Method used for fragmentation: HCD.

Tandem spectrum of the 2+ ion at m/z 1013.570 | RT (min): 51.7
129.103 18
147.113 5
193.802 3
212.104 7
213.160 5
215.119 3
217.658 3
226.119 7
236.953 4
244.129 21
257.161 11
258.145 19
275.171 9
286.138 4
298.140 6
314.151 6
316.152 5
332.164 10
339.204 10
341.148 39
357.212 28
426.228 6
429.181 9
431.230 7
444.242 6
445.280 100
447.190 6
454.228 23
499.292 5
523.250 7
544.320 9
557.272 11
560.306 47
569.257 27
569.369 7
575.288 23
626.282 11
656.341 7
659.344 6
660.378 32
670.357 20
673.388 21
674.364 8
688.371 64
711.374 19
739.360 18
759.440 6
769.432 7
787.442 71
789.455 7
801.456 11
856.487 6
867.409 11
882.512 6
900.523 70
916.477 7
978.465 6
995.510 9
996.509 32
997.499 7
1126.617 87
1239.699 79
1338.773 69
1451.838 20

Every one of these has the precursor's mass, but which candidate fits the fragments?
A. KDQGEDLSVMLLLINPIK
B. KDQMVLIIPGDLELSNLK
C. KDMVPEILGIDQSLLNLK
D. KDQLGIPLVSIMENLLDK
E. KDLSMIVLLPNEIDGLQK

Answer: E

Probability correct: 0.99
Fragment ions: 129.103 is y1-H2O, 147.113 is y1, 212.104 is internal-PN, 213.160 is internal-IV, 226.119 is b2-H2O, 244.129 is b2, 257.161 is y2-H2O, 258.145 is y2-NH3, 275.171 is y2, 286.138 is internal-IDG, 298.140 is internal-DLS-H2O, 314.151 is internal-LSM-H2O, 316.152 is internal-DLS, 332.164 is internal-LSM, 339.204 is b3-H2O, 341.148 is internal-PNE, 357.212 is b3, 426.228 is b4-H2O, 444.242 is b4, 445.280 is y4, 447.190 is internal-DLSM, 454.228 is internal-LPNE, 557.272 is b5-H2O, 560.306 is y5, 569.257 is internal-PNEID, 575.288 is b5, 626.282 is internal-PNEIDG, 660.378 is a6, 670.357 is b6-H2O, 673.388 is y6, 688.371 is b6, 759.440 is a7, 769.432 is b7-H2O, 787.442 is b7, 882.512 is b8-H2O, 900.523 is b8, 916.477 is y8, 995.510 is y9-H2O, 996.509 is y9-NH3, 1126.617 is y10, 1239.699 is y11, 1338.773 is y12, 1451.838 is y13